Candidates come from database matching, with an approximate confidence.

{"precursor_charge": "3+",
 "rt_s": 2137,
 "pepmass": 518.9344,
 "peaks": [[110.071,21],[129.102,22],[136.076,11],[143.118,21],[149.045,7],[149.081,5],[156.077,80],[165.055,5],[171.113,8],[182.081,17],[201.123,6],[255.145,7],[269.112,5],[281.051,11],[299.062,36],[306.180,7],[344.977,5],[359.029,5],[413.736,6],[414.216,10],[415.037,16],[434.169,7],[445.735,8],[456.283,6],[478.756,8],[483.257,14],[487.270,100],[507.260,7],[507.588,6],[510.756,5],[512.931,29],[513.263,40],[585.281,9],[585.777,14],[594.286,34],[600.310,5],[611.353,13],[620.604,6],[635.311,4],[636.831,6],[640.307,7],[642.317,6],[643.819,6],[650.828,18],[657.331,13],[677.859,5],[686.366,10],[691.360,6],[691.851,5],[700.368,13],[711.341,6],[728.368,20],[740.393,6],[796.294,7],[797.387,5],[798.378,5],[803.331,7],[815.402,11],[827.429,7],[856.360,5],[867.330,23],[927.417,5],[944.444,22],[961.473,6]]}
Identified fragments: 156.077 is y1 +H | 255.145 is y2 +V | 483.257 is y4 +DI | 611.353 is y5 +K | 306.180 is y5++ | 740.393 is y6 +E | 827.429 is y7 +S | 414.216 is y7++ | 600.310 is b5 | 657.331 is b6 +G | 728.368 is b7 +A | 815.402 is b8 +S | 944.444 is b9 +E | 594.286 is b11++ +KD | 650.828 is b12++ +I | 700.368 is b13++ +V | 640.307 is b6-NH3 | 711.341 is b7-NH3 | 797.387 is b8-H2O | 798.378 is b8-NH3 | 927.417 is b9-NH3 | 585.281 is b11-H2O++ | 585.777 is b11-NH3++ | 642.317 is b12-NH3++ | 691.360 is b13-H2O++ | 691.851 is b13-NH3++ | 512.931 is prec-H2O+++ | 513.263 is prec-NH3+++ | 201.123 is IS internal | 456.283 is KDIV internal | 110.071 is imm H
Peptide matches:
#1 QDRISGASEKDIVH 99%
Mods: none
Calculated mass: 1553.7798 Da
Backbone bonds with an ion: 9 of 13
Organism: Homo sapiens
Precursor neutral mass: 1553.781 Da
Residues whose order the peaks leave open: Q1-S5

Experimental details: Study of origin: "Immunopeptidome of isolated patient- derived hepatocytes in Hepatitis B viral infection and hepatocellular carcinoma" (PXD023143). The sample was sourced from Homo sapiens. Conditions of this sample: extract: HLA-I bound peptides (immunoprecipitation). Data were acquired on peptides that had not been treated with a protease. Spectra were acquired by HCD fragmentation; the instrument was Orbitrap Fusion Lumos.